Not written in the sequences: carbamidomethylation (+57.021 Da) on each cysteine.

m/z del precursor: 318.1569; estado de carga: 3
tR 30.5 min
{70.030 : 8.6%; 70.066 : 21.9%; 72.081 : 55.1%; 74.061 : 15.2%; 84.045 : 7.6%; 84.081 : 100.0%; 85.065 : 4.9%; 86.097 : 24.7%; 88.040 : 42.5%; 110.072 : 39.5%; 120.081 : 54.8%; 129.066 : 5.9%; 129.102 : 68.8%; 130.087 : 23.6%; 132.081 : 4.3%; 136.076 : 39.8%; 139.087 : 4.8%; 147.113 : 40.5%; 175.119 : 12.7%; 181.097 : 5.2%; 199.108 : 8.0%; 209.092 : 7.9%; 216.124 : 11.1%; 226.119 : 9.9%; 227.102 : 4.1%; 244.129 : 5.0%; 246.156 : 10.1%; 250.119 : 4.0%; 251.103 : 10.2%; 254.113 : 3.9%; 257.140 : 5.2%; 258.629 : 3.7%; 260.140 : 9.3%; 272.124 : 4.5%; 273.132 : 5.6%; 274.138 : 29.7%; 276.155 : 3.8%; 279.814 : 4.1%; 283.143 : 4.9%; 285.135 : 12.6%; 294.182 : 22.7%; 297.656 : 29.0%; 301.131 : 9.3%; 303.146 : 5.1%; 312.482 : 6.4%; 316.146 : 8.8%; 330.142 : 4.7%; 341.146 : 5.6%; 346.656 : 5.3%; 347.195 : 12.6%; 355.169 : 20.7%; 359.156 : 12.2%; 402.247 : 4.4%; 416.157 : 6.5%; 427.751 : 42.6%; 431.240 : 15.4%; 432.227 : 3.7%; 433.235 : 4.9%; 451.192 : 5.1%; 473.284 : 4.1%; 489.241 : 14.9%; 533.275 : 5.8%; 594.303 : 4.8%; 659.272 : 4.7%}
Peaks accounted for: y1 147.113, y1^2 74.061, y2 294.182, y3 431.240, y3^2 216.124, y4 594.303, y4^2 297.656, y5^2 355.169, y6^3 279.814, b2 244.129, b3 359.156, b5^2 330.142, y1-H2O 129.102, y1-NH3 130.087, y5-NH3^2 346.656, b2-H2O 226.119, b2-NH3 227.102, b3-H2O 341.146, a1 88.040, precursor-NH3^3 312.482, internal HF-CO 257.140, internal HF 285.135, internal YH 301.131, internal DYH 416.157, imm. K-NH3 84.081, imm. H 110.072, imm. F 120.081, imm. Y 136.076
Potential peptides:
* DKDYHFK | firm, 98%
Modifications: none | Formula: C44H61N11O13 | Precursor mass error: +4.0 ppm | Explained intensity: 62% | Cleavages seen: 6 of 6 | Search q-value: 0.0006 | Source protein: Nucleophosmin (NPM1, P06748) | Residues: 26-32

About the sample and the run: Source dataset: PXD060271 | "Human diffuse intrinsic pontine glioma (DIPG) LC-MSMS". The sample under study is from Homo sapiens. The study examines how H3.3K27M oncohistones drive CREB5/ID1 expression to sustain stem-like states in diffuse intrinsic pontine glioma (DIPG) cells, and how CREB5 works with the chromatin remodeler BRG1. This dataset is an anti-Flag immunoprecipitation mass spectrometry experiment in DIPG cells, comparing a Flag-tagged bait with an empty vector control. Digestion enzyme: trypsin. Acquisition: HCD on Q Exactive HF.